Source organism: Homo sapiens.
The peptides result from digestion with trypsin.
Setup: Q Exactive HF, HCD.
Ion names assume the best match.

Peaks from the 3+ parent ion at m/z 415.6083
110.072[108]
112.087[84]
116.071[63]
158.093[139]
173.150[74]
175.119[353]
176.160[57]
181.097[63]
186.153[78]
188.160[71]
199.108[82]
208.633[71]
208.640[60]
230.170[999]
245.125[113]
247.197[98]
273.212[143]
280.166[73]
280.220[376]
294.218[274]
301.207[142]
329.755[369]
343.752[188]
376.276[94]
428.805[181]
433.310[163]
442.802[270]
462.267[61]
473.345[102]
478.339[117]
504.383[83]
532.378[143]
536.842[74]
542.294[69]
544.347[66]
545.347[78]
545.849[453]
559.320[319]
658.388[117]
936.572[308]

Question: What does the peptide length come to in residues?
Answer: It contains 7 residues.

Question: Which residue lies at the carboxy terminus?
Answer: Arginine (R).

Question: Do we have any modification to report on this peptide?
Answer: Yes, this peptide carries a TMT 6/10/11-plex tag on the N-terminus and a TMT 6/10/11-plex tag on K1.

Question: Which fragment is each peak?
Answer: immonium R-NH3 112.087 | y1-NH3 158.093 | y1 175.119 | tag ion 230.170 | y2-NH3 245.125 | y5²⁺ 280.166 | b1²⁺ 294.218 | b2²⁺ 343.752 | b4²⁺ 442.802 | y4 462.267 | y5-NH3 542.294 | y5 559.320 | y6 658.388

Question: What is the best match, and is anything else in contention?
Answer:
1) [+229.1629]-K[+229.1629]VPTVSR: 99%

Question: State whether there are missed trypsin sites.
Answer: 1 missed: after K1.